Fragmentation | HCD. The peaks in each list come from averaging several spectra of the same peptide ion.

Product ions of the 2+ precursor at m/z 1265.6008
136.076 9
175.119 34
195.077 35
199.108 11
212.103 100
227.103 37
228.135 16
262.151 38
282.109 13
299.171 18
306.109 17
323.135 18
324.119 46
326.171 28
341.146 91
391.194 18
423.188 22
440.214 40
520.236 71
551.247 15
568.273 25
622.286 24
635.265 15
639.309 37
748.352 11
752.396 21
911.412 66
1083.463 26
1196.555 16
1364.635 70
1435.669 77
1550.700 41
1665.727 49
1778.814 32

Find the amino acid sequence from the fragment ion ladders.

Precursor: m/z 1265.6008; charge: 2+; neutral mass: 2529.187 Da.

y series | from C-terminus | start H2O + H+ (19.018):
y1 175.119: +156.101 = R
y2 262.151: +87.032 = S
y3 391.194: +129.043 = E
y4 520.236: +129.042 = E
y5 635.265: +115.029 = D
y6 748.352: +113.087 = L/I
y7 911.412: +163.060 = Y
y9 1083.463: +172.051 = tentatively D + G, order unknown
y10 1196.555: +113.092 = L/I
y12 1364.635: +168.080 = tentatively A + P, order unknown
y13 1435.669: +71.034 = A
y14 1550.700: +115.031 = D
y15 1665.727: +115.027 = a gap consistent with D
y16 1778.814: +113.087 = L/I
Gap from the last y ion to MH+: 751.38 = an open gap

Take a proton (1.007) as the start and read the b series from the N-terminus:
b2 212.103: +211.096 = tentatively N + P, order unknown
b3 341.146: +129.043 = E
b4 440.214: +99.068 = V
b5 568.273: +128.059 = Q
b6 639.309: +71.036 = A
b7 752.396: +113.087 = L/I

Partial sequence: [211.096]EVQALL[115.027]DA[168.080]L[172.051]YLDEESR. L stands for leucine or isoleucine, which have the same mass.

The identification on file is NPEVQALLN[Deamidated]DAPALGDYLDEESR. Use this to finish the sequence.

NP weighs 211.096, for the gap of 211.096.
N[Deamidated] weighs 115.027, for the gap of 115.027.
PA weighs 168.090, for the gap of 168.080.
GD weighs 172.048, for the gap of 172.051.
Calculated mass 2529.187 Da; observed 2529.187 Da.

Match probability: 0.99
Assignments: immonium Y (136.076), y1 (175.119), b2-NH3 (195.077), internal PE-CO (199.108), b2 (212.103), internal PE (227.103), internal VQ (228.135), y2 (262.151), internal VQA (299.171), b3-H2O (323.135), b3-NH3 (324.119), internal PEV (326.171), b3 (341.146), y3 (391.194), b4-NH3 (423.188), b4 (440.214), y4 (520.236), b5-NH3 (551.247), b5 (568.273), b6-NH3 (622.286), y5 (635.265), b6 (639.309), y6 (748.352), b7 (752.396), y7 (911.412), y9 (1083.463), y10 (1196.555), y12 (1364.635), y13 (1435.669), y14 (1550.700), y15 (1665.727), y16 (1778.814)